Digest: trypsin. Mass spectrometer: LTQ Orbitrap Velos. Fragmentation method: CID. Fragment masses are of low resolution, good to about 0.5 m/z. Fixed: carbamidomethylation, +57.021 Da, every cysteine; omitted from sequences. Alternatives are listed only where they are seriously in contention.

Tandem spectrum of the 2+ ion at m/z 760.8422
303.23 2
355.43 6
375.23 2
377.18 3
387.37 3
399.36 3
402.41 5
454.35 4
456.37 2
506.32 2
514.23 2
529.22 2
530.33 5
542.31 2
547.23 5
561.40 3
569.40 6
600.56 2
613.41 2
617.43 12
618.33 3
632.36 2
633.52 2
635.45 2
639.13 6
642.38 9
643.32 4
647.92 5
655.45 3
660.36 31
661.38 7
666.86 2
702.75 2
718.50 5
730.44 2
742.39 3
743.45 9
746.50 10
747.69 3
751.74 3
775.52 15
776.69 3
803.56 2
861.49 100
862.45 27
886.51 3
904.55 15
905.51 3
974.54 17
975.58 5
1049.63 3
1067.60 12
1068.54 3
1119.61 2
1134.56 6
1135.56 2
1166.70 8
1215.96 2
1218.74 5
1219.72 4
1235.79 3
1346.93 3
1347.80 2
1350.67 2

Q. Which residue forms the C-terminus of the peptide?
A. R (arginine).

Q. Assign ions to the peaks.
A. 377.18 is y3, 387.37 is b4, 506.32 is y4, 529.22 is b5-H2O, 547.23 is b5, 617.43 is y5-H2O, 632.36 is a6, 642.38 is b6-H2O, 643.32 is b6-H2O M+1, 660.36 is b6, 661.38 is b6 M+1, 746.50 is y6-H2O, 747.69 is y6-H2O M+1, 861.49 is y7, 862.45 is y7 M+1, 886.51 is b8, 974.54 is y8, 975.58 is y8 M+1, 1134.56 is y9, 1135.56 is y9 M+1, 1350.67 is y11

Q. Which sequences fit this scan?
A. VADTCIPEEEAMR
Match probability: 99%
Alternatives: none

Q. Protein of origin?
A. Deoxyhypusine synthase family protein (MXAN_2140, Q1DAG0), residues 112 to 124.

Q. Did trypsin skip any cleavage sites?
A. None.